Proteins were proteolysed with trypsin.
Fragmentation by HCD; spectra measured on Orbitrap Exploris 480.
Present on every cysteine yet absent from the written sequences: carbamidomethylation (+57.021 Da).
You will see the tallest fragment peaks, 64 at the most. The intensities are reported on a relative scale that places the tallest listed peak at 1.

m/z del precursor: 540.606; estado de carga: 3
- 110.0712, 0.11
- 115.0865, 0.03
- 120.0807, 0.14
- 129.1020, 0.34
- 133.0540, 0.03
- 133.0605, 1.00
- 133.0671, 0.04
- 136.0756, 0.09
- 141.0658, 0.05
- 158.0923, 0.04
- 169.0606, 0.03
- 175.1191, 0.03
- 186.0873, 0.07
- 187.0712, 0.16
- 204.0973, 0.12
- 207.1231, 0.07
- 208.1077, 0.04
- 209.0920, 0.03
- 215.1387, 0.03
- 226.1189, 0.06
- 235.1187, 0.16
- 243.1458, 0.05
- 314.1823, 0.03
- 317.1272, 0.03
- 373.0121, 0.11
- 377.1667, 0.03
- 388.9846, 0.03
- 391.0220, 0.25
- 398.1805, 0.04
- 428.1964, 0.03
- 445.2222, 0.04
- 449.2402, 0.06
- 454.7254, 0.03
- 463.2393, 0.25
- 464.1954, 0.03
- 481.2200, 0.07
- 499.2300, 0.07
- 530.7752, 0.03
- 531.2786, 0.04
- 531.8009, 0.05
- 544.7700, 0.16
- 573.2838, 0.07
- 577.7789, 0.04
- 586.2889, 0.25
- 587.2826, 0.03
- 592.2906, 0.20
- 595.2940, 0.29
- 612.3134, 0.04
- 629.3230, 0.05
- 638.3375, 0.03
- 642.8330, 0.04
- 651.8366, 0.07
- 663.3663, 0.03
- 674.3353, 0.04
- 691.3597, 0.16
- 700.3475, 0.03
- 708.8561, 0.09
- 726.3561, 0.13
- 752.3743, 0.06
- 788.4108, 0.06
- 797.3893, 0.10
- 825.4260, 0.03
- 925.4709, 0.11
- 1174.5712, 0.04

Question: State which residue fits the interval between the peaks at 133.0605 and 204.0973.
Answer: The residue matching the gap of 71.0368 is alanine (A), residue mass 71.0371.

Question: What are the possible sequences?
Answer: KNAMFVPHYTLNAN - secure

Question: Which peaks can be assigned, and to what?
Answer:
110.07 → imm H
120.08 → imm F
133.06 → y1
136.08 → imm Y
186.09 → y2-H2O
187.07 → y2-NH3
204.10 → y2
207.12 → internal-PH-CO
215.14 → internal-TL
226.12 → b2-NH3
235.12 → internal-PH
243.15 → b2
314.18 → b3
317.13 → internal-NAM
398.18 → internal-PHY
428.20 → b4-NH3
445.22 → b4
454.73 → b8-NH3(2+)
463.24 → b8(2+)
464.20 → internal-NAMF
499.23 → internal-PHYT
544.77 → b9(2+)
586.29 → b10-H2O(2+)
592.29 → b5
595.29 → b10(2+)
612.31 → internal-PHYTL
642.83 → b11-H2O(2+)
651.84 → b11(2+)
663.37 → a6
674.34 → b6-NH3
691.36 → b6
700.35 → b12-NH3(2+)
708.86 → b12(2+)
726.36 → internal-PHYTLN
788.41 → b7
925.47 → b8

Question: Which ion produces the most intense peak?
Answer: Ion: y1. m/z: 133.0605. Corresponds to the last residue (N), charge 1+.